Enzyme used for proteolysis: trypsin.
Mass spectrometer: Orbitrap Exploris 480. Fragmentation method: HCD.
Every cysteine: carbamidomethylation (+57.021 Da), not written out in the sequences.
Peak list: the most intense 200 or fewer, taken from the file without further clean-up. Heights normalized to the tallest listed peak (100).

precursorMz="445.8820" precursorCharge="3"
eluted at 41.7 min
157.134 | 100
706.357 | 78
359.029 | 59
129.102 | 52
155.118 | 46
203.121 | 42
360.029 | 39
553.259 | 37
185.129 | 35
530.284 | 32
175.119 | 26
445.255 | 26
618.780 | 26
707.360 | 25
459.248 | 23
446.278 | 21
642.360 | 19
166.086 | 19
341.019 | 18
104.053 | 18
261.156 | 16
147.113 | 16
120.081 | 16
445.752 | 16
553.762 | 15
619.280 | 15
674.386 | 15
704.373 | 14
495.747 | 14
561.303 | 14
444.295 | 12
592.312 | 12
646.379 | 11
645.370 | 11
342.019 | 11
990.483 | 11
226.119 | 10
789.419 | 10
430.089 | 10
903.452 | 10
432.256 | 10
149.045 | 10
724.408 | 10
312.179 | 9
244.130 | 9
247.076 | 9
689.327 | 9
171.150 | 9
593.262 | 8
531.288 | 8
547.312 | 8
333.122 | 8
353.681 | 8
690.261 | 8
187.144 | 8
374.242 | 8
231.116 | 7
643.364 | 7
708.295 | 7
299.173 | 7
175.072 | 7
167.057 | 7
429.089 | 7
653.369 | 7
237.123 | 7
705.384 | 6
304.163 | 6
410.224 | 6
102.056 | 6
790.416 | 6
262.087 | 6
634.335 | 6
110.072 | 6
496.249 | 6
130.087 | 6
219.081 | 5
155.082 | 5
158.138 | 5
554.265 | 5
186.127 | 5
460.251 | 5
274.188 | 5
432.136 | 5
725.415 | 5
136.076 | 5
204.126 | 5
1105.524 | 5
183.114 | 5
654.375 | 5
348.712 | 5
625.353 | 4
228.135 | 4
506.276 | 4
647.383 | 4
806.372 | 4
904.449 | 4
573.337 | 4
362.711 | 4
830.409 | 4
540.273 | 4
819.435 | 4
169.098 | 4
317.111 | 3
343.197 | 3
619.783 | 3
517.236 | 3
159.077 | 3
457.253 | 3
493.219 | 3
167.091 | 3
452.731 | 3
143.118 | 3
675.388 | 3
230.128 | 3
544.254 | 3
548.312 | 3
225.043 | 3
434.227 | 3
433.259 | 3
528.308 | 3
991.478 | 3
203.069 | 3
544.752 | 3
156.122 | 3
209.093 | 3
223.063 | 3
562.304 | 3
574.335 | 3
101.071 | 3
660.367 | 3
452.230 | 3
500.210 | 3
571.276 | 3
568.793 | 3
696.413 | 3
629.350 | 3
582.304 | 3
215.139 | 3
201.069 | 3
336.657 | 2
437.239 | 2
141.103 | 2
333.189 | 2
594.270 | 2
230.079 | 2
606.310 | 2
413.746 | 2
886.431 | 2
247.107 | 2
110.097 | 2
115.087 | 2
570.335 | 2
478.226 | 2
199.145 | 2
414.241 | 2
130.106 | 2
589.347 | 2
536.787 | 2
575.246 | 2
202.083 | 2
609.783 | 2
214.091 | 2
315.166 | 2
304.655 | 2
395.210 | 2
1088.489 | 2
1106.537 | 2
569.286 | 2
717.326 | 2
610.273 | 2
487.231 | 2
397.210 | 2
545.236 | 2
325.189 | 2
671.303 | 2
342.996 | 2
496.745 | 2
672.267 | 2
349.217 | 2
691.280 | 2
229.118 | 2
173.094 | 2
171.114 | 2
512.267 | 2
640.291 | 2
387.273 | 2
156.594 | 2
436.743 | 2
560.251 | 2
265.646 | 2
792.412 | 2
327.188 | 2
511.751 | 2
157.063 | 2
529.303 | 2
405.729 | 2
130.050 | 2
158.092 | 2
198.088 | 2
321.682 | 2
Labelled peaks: 175.119 = y1 +R | 304.163 = y2 +E | 432.256 = y3 +K | 561.303 = y4 +E | 674.386 = y5 +L | 789.419 = y6 +D | 395.210 = y6^2 | 903.452 = y7 +N | 452.230 = y7^2 | 990.483 = y8 +S | 495.747 = y8^2 | 1105.524 = y9 +D | 553.259 = y9^2 | 618.780 = y10^2 +M | 231.116 = b2 +VM | 158.092 = y1-NH3 | 414.241 = y3-H2O | 886.431 = y7-NH3 | 487.231 = y8-NH3^2 | 1088.489 = y9-NH3 | 544.254 = y9-H2O^2 | 609.783 = y10-H2O^2 | 610.273 = y10-NH3^2 | 203.121 = a2 | 317.111 = internal DSN | 432.136 = internal DSND | 102.056 = imm E | 104.053 = imm M | 204.126 = a2+i | 433.259 = y3+i | 496.249 = y8^2+i | 544.752 = y9-H2O^2+i | 553.762 = y9^2+i | 554.265 = y9^2+2i | 562.304 = y4+i | 619.280 = y10^2+i | 619.783 = y10^2+2i | 675.388 = y5+i | 790.416 = y6+i | 904.449 = y7+i | 991.478 = y8+i
Proposed peptide: VMDSNDLEKER - 90%
Mods: none; Formula: C53H90N16O22S; Theoretical neutral mass: 1334.6136 Da; Intensity explained: 22%; Bonds covered: 10 of 10
Another precursor seems to contribute: ALNM[+15.9949]AINK, charge 2, m/z 445.74; its peaks: 147.113 = y1 | 185.129 = b2 | 261.156 = y2 | 299.173 = b3 | 374.242 = y3 | 592.312 = y5 | 706.357 = y6 | 819.435 = y7